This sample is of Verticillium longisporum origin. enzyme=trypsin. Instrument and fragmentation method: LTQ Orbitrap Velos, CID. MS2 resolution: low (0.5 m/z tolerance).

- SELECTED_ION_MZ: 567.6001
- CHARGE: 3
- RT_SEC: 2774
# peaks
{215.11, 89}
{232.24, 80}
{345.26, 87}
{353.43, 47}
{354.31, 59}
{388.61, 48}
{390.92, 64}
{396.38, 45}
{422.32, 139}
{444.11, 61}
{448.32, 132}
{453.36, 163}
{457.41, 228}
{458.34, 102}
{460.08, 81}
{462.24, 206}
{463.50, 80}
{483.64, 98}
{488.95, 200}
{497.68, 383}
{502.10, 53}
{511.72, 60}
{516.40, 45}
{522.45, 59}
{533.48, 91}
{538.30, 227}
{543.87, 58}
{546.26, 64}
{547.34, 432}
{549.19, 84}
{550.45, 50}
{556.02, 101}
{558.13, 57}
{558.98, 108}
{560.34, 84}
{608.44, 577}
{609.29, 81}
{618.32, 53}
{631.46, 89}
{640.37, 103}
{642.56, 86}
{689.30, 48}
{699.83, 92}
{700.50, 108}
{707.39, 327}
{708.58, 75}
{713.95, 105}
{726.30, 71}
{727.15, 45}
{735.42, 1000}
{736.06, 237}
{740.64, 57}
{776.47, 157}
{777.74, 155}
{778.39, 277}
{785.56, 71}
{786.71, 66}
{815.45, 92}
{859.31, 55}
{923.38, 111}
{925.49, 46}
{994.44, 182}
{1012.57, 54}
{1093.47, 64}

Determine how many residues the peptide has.
14 residues.

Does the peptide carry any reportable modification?
Yes. On the peptide: carbamidomethylation on C2.

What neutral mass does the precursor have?
1699.778 Da; that is (m/z − 1.00728) times 3.

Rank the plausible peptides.
AC(cam)ADRDSFAVWFQK
Certainty: 0.99
Close rivals: none in contention

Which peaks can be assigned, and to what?
735.42 is y(12)++ | 608.44 is y(4) | 547.34 is b(10)++ | 497.68 is b(9)++ | 707.39 is y(5) | 778.39 is y(6) | 462.24 is b(8)++ | 488.95 is b(9)-H2O++ | 994.44 is b(9) | 453.36 is b(8)-H2O++ | 776.47 is b(7) | 777.74 is b(13)++ | 422.32 is y(3) | 923.38 is b(8) | 713.95 is b(12)++ | 640.37 is b(11)++ | 699.83 is y(11)++ | 815.45 is y(13)++ | 631.46 is b(11)-H2O++ | 345.26 is b(6)++ | 642.56 is y(10)++ | 609.29 is y(4) isotope | 463.50 is y(7)++ | 232.24 is b(2) | 708.58 is y(5) isotope | 546.26 is a(5) | 1093.47 is b(10) | 354.31 is y(5)++ | 1012.57 is y(8) | 388.61 is b(7)++ | 689.30 is b(6) | 925.49 is y(7)

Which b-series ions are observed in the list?
b2, b6, b7, b8, b9, b10, b11, b12 and b13.

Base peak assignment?
The signal at m/z 735.42 is annotated y(12)++: the last 12 residues (ADRDSFAVWFQK), charge 2+.